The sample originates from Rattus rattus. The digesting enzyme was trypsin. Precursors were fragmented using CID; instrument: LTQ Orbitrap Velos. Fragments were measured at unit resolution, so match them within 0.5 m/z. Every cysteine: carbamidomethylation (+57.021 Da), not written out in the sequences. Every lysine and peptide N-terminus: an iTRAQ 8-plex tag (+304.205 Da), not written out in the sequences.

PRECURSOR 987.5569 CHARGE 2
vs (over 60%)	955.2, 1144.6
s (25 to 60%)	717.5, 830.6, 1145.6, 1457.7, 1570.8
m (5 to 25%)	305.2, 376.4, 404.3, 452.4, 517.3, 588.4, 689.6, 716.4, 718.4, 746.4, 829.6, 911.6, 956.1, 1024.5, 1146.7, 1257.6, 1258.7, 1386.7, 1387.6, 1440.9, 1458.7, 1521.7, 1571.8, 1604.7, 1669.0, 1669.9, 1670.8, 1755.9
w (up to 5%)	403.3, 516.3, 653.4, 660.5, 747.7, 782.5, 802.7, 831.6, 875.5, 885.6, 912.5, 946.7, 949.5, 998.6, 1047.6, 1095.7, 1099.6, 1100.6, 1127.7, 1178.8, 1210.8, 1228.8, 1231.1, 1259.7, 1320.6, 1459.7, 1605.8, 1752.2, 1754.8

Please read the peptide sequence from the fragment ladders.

Precursor (2+) at m/z 987.5569: neutral mass 1973.099 Da.

y ions, from the C-terminus, starting at water plus a proton (19.018):
y 746.4: +727.4 = residues left unassigned
y 875.5: +129.1 = E
y 1047.6: +172.1 = a gap (could be A + T, or D + G, in either order)
y 1144.6: +97.0 = P
y 1257.6: +113.0 = L/I
y 1386.7: +129.1 = E
y 1457.7: +71.0 = A
y 1570.8: +113.1 = L/I
Remaining mass between the last y ion and MH+: 403.3 = V with the terminal +304.21

b series read N-terminus first; origin at a proton (1.007):
b1 404.3: +403.3 = V with the terminal +304.21
b2 517.3: +113.0 = L/I
b3 588.4: +71.1 = A
b4 717.5: +129.1 = E
b5 830.6: +113.1 = L/I
b7 998.6: +168.0 = a gap (could be A + P, in either order)
b8 1099.6: +101.0 = T
b9 1228.8: +129.2 = E
b11 1440.9: +212.1 = a gap (could be D + P, or L/I + V, in either order)
Between the last b ion and the whole peptide (MH+ - H2O): 515.2 = residues left unassigned

Between the cleavages of b 998.6 and y 1047.6, by the precursor mass: 71.1 = A

The steps fix VLAELPATE[gap 212.1][gap 515.2], where a mass stands for residues that they leave open. L stands for leucine or isoleucine, which have the same mass.

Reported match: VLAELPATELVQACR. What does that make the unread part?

- LV: calculated 212.152, observed 212.1
- QAC[+57.0215]R: calculated 515.227, observed 515.2
Whole peptide: calculated 1973.092 Da, measured 1973.099.

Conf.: fairly high, 90%
Identified fragments: 746.4 [y6] | 875.5 [y7] | 1047.6 [y9] | 1144.6 [y10] | 1257.6 [y11] | 1386.7 [y12] | 1457.7 [y13] | 1570.8 [y14] | 404.3 [b1] | 517.3 [b2] | 588.4 [b3] | 717.5 [b4] | 830.6 [b5] | 998.6 [b7] | 1099.6 [b8] | 1228.8 [b9] | 1440.9 [b11] | 516.3 [y4-H2O] | 1210.8 [b9-H2O] | 376.4 [a1] | 689.6 [a4] | 802.7 [a5] | 718.4 [b4 isotope] | 831.6 [b5 isotope] | 1145.6 [y10 isotope] | 1258.7 [y11 isotope] | 1387.6 [y12 isotope] | 1458.7 [y13 isotope] | 1571.8 [y14 isotope]